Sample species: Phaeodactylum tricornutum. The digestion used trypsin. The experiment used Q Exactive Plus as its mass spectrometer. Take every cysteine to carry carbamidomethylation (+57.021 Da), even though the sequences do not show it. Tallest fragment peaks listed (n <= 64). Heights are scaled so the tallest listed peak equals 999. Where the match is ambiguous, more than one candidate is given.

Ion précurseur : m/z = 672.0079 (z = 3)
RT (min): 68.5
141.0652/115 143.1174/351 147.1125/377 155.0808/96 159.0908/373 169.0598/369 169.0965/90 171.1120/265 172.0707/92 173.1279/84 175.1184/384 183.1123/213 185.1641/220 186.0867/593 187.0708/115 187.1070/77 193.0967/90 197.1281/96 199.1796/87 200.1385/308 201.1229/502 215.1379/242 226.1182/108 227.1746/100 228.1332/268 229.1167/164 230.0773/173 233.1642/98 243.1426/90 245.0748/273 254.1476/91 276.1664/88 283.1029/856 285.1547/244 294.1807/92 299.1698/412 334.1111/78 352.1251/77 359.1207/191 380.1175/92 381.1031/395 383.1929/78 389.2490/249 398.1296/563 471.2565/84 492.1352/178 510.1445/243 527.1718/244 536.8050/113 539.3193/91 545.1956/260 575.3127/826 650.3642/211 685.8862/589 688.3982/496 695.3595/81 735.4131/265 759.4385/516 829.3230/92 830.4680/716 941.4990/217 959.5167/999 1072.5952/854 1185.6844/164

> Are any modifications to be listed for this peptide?
No, none to report.

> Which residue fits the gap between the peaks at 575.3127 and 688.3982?
A gap of 113.0855 fits leucine or isoleucine (L/I), residue mass 113.0841.

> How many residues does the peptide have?
Residues: 19.

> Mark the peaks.
147.1125,y1
389.2490,y3
575.3127,y5
688.3982,y6
759.4385,y7
830.4680,y8
959.5167,y9
1072.5952,y10
536.8050,y10^2+
1185.6844,y11
650.3642,y12^2+
685.8862,y13^2+
735.4131,y14^2+
187.0708,b2
829.3230,b8
941.4990,y9-H2O
471.2565,y9-H2O^2+
169.0598,b2-H2O
283.1029,b3-H2O
398.1296,b4-H2O
527.1718,b5-H2O
143.1174,int. VA-CO
171.1120,int. VA
172.0707,int. GN
186.0867,int. AN
199.1796,int. IL-CO
200.1385,int. NI-CO
201.1229,int. EV-CO
227.1746,int. IL
228.1332,int. NI
229.1167,int. EV
230.0773,int. ND
243.1426,int. NK
245.0748,int. DE
285.1547,int. VAN
299.1698,int. ANI
359.1207,int. NDE

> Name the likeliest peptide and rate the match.
EGNDEVANILEAALGENKK (0.99)

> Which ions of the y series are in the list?
y1, y3, y5, y6, y7, y8, y9, y10, y11, y12, y13 and y14.

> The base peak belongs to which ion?
At m/z 959.5167 the ion is y9, which denotes the last 9 residues (EAALGENKK), charge 1+.

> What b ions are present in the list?
b2 and b8.

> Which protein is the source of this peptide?
Uncharacterized protein (PHATRDRAFT_44547, B7FUG7), residues 307 to 325.